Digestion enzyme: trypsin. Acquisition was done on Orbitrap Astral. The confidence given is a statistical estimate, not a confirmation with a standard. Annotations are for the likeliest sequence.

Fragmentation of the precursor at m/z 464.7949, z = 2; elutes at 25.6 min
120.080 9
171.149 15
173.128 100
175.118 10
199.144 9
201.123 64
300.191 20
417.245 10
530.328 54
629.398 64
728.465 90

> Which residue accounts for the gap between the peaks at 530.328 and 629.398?
Gap: 99.070 | Match: valine (V) | Residue mass: 99.068

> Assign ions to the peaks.
175.118 [y1], 417.245 [y3], 530.328 [y4], 629.398 [y5], 728.465 [y6], 201.123 [b2], 300.191 [b3], 173.128 [a2], 171.149 [int VV-CO], 199.144 [int VV]

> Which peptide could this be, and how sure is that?
1. SIVVLIER (99%)

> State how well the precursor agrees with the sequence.
The expected m/z is 464.7949, making the error -0.1 ppm.